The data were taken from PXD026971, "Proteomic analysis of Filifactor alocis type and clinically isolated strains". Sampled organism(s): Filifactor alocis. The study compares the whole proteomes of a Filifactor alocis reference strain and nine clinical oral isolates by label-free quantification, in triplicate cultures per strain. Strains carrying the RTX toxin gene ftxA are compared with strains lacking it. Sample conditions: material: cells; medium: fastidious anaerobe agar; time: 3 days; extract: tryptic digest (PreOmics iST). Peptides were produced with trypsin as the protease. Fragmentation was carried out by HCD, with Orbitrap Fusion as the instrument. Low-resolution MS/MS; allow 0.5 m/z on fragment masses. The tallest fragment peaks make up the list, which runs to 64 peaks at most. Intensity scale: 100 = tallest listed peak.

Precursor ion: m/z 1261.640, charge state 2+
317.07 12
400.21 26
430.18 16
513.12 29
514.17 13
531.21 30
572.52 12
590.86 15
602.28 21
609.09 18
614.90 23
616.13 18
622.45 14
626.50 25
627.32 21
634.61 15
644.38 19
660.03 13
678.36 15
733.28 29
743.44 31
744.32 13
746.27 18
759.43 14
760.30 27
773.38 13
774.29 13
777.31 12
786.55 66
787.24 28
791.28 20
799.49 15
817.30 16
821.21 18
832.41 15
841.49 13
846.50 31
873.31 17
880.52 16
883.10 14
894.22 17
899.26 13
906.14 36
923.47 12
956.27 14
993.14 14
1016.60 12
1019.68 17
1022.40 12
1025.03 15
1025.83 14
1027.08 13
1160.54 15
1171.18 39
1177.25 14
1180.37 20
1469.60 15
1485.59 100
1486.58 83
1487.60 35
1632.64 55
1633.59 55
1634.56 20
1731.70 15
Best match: INSDTIFVFPNNSNIIMAANQAK - 0.90
Modifications: none | Chemical formula: C111H176N30O35S | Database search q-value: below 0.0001 | Protein's organism: Filifactor alocis | Observed mass: 2521.265 Da | Order not fixed by the main ion series: I1-D4, T5-I6, P10-N12, S13-I15, A18-K23
Ions assigned: 430.18 -> b4; 513.12 -> b5-H2O; 531.21 -> y5 or b5; 602.28 -> y6; 644.38 -> b6; 733.28 -> y7; 743.44 -> y14++; 773.38 -> b7-H2O; 774.29 -> b7-NH3; 791.28 -> b7; 817.30 -> y15++; 846.50 -> y8; 873.31 -> b8-NH3; 1160.54 -> y11; 1485.59 -> y14; 1486.58 -> y14 isotope; 1632.64 -> y15; 1633.59 -> y15 isotope; 1731.70 -> y16